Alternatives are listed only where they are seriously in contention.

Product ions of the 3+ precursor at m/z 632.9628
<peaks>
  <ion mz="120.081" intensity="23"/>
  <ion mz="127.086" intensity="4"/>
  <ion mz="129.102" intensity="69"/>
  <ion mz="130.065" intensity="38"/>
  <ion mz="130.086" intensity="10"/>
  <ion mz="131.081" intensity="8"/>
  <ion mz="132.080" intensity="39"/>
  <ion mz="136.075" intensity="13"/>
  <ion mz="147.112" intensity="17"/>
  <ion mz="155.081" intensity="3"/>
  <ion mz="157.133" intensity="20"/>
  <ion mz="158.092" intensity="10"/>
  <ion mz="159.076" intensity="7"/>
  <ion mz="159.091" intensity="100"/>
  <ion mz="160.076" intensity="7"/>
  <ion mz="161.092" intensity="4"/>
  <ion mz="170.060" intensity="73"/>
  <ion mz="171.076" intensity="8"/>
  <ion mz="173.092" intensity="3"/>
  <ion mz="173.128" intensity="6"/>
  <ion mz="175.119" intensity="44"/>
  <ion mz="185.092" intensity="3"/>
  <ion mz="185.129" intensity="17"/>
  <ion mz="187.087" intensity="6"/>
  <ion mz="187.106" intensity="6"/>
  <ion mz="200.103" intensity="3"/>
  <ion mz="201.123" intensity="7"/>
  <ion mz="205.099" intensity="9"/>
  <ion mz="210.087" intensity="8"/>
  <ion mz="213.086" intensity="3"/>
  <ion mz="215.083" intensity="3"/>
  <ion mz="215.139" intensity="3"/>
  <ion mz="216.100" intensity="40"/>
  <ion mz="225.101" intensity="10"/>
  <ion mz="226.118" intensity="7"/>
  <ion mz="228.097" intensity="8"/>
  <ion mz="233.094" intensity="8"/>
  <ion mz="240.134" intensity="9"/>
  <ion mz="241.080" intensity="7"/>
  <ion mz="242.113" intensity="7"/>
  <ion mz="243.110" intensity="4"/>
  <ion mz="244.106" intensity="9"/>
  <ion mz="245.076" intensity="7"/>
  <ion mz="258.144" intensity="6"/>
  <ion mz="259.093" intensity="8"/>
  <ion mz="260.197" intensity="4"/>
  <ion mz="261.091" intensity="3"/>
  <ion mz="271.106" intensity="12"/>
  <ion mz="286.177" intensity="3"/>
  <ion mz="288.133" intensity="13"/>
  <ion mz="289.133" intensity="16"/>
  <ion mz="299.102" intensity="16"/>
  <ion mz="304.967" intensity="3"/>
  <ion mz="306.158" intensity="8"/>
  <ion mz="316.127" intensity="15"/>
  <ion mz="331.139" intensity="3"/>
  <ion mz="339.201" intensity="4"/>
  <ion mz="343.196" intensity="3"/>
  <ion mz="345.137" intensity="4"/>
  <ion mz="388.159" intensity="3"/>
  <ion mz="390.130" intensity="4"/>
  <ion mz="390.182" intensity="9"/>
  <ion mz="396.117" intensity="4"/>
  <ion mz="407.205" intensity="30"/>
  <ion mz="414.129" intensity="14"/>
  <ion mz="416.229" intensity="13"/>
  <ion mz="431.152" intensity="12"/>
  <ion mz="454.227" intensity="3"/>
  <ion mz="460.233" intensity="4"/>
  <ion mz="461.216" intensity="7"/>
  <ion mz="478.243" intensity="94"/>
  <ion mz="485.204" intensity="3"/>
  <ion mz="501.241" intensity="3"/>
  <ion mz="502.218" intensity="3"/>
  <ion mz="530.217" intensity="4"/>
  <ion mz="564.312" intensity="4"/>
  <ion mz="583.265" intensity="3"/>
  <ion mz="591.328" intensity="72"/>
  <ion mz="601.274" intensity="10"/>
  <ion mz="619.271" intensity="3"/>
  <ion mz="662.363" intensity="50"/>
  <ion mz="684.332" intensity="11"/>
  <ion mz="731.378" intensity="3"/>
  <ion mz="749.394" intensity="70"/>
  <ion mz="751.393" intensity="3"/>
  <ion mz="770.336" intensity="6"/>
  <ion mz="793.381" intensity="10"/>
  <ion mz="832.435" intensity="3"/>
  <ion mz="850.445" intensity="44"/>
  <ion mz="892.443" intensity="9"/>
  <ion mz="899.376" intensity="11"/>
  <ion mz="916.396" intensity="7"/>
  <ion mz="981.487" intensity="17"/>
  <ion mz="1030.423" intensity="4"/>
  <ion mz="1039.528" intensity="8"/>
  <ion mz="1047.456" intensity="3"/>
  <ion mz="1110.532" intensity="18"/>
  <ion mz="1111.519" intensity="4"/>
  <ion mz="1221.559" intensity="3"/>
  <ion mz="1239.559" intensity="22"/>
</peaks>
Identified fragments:
- SA-CO internal, 131.08
- AT-H2O internal, 155.08
- AL-CO internal, 157.13
- y1-NH3, 158.09
- SA internal, 159.08
- imm. W, 159.09
- AT internal, 173.09
- y1, 175.12
- AL internal, 185.13
- MT-CO internal, 205.10
- MT-H2O internal, 215.08
- MT internal, 233.09
- KE-H2O internal, 240.13
- EE-H2O internal, 241.08
- ED internal, 245.08
- KE internal, 258.14
- EE internal, 259.09
- EM internal, 261.09
- LAT internal, 286.18
- a2, 288.13
- y2-NH3, 289.13
- y2, 306.16
- b2, 316.13
- DVK internal, 343.20
- EEM internal, 390.13
- y3-NH3, 390.18
- y3, 407.21
- b3, 431.15
- y4-H2O, 460.23
- y4-NH3, 461.22
- y4, 478.24
- b4, 530.22
- y5, 591.33
- y6, 662.36
- y12++, 684.33
- y7-H2O, 731.38
- y7, 749.39
- b6-NH3, 770.34
- y8-H2O, 832.44
- y8, 850.45
- b7-NH3, 899.38
- b7, 916.40
- y9, 981.49
- b8-NH3, 1030.42
- b8, 1047.46
- y10, 1110.53
- y11-H2O, 1221.56
- y11, 1239.56
First choice: WEDVKEEMTSALATMR (prob. 0.99)
Mods: none; Elemental formula: C80H129N21O28S2; Theoretical neutral mass: 1895.8757 Da; Precursor error: -4.8 ppm; Matched intensity: 59%; Backbone bonds with an ion: 14 of 15; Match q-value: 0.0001; Protein: MAP kinase-activated protein kinase 2 (Mapkapk2, P49138); Position in protein: 335-350; Organism: Mus musculus; Neutral mass: 1895.867 Da; Residues the ladder does not order: W1-E2

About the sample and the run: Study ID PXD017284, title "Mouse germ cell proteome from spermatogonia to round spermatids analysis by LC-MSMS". Organism of origin: Mus musculus. Sample conditions: material: male germ cells; fraction: fraction 2. Digestion: trypsin. Acquired on Q Exactive HF with HCD.